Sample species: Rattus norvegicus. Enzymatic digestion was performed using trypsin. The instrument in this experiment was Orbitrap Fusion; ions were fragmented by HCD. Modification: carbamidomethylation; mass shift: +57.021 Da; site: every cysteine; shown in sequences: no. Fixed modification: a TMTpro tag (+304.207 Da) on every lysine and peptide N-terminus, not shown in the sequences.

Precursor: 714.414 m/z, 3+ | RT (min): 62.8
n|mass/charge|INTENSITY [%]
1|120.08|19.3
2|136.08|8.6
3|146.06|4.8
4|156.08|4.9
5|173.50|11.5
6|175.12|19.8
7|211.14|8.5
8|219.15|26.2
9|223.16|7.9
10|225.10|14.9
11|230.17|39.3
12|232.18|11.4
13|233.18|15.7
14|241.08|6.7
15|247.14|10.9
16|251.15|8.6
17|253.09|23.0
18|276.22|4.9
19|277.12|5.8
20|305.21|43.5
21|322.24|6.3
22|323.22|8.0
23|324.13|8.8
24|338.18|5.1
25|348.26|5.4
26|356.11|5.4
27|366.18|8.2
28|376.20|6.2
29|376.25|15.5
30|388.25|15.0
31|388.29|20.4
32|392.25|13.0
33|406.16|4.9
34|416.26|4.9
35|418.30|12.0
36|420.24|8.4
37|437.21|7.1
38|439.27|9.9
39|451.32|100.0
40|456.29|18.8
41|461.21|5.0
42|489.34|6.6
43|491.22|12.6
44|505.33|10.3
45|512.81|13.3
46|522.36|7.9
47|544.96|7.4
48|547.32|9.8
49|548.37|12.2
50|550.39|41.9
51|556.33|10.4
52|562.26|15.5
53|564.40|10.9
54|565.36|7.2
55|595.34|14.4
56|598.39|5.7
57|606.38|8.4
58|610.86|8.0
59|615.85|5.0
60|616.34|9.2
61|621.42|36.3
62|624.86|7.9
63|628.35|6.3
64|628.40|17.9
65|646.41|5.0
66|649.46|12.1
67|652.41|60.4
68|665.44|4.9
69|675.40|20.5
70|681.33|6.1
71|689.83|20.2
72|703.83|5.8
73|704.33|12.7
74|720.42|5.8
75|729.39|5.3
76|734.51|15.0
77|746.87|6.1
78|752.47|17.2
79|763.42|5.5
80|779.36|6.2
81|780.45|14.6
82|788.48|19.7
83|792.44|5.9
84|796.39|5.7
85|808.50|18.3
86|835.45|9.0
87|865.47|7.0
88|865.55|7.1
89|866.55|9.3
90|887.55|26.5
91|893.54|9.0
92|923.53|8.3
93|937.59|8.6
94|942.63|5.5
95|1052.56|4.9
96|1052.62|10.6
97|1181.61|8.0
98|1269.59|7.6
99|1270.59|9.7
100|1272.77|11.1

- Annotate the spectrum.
  y1 +K 451.32 | y2 +N 565.36 | y4 +QS 780.45 | y5 +I 893.54 | b1 +A 376.25 | b2 +L 489.34 | b4 +AD 675.40 | b5 +L 788.48 | b6 +V 887.55 | b7++ +H 512.81 | b8++ +S 556.33 | b9++ +H 624.86 | y4-NH3 763.42 | b8-H2O++ 547.32 | b9-H2O++ 615.85 | a1 348.26 | internal SHI 338.18 | whole tag 305.21

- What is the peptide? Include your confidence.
  ALADLVHSHIQSNK
How sure: 0.99
Other contenders: none close

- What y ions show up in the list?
  y1, y2, y4 and y5.

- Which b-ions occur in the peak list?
  b1, b2, b4, b5, b6, b7, b8 and b9.

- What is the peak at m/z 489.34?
  The ion at m/z 489.34 is b2, corresponding to the first 2 residues (AL), charge 1+.

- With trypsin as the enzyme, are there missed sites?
  Count: 0.